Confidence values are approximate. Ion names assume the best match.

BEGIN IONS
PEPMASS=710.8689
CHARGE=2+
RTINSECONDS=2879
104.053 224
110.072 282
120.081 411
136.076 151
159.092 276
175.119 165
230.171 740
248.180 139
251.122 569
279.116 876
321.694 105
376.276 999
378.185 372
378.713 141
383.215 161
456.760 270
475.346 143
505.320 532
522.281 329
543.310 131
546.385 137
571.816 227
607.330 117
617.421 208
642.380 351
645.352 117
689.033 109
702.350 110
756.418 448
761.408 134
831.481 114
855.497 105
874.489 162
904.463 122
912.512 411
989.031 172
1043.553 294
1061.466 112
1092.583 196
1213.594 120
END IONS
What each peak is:
m/z 104.053: imm(M)
m/z 110.072: imm(H)
m/z 120.081: imm(F)
m/z 230.171: tag ion
m/z 251.122: a2
m/z 279.116: b2
m/z 376.276: y1
m/z 378.185: b3
m/z 456.760: y6^2
m/z 505.320: y2
m/z 522.281: y7^2
m/z 571.816: y8^2
m/z 642.380: y3
m/z 645.352: y9^2
m/z 702.350: prec-NH3^2
m/z 756.418: y4
m/z 855.497: y5
m/z 912.512: y6
m/z 1043.553: y7
Interpretation: MFVMGVNHEK(tmt)
Confidence: very strong
Mods: a TMT 6/10/11-plex tag on K10
Chemical formula: C60[13C]4H102N15[15N]O16S2

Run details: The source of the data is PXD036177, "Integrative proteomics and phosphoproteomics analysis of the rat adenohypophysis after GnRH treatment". Sample species: Rattus norvegicus. Sample conditions: material: adenohypophysis; multiplexed conditions: negative control and GnRH (gonadorelin) treated. The digesting enzyme was trypsin. For these measurements the instrument was Q Exactive HF and fragmentation was done by HCD.